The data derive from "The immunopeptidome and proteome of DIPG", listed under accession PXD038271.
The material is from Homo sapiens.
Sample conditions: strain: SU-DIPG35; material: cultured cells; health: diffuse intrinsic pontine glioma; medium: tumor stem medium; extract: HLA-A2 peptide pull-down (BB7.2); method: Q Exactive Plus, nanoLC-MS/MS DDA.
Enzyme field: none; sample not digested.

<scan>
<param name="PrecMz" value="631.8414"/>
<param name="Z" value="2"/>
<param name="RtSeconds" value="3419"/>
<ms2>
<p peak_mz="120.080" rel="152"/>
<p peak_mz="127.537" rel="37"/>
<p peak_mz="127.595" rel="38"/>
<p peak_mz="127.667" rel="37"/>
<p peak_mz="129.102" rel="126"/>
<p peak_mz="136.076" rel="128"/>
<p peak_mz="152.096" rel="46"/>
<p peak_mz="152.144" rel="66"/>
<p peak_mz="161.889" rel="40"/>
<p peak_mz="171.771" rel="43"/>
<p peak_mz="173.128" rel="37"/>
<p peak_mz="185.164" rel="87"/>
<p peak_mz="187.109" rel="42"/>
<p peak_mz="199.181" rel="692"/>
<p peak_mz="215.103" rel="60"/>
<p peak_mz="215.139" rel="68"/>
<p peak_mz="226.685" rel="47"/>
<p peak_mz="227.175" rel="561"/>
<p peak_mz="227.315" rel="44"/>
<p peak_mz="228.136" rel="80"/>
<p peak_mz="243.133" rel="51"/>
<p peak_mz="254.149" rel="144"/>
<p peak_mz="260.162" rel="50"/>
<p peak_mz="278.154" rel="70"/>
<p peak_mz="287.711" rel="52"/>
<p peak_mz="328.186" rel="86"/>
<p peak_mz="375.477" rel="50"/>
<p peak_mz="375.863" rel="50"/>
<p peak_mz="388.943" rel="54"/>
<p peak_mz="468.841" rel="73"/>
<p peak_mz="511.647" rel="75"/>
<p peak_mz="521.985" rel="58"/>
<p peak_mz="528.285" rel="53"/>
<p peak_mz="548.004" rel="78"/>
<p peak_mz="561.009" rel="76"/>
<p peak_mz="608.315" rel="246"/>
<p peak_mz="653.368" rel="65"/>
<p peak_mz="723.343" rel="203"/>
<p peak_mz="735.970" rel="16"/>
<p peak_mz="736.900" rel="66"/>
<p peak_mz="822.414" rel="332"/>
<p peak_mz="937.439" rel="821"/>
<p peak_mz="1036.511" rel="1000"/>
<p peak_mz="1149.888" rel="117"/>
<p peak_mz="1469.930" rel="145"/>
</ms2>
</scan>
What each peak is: 608.315 -> y5; 723.343 -> y6 +D; 822.414 -> y7 +V; 937.439 -> y8 +D; 1036.511 -> y9 +V; 227.175 -> b2 +LL; 199.181 -> a2; 187.109 -> internal-VD-28; 215.103 -> internal-VD; 328.186 -> internal-LVD; 120.080 -> imm F
Best match: LLVDVDQRFSA, probability 99%
Molecular formula: C56H91N15O18 | Theoretical neutral mass: 1261.6667 Da | Bond coverage: 5 of 10 | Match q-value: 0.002 | Source protein: Serine/threonine-protein kinase DCLK1 (DCLK1, O15075) | Position in protein: 628-638 | Order taken from the database: Q7-A11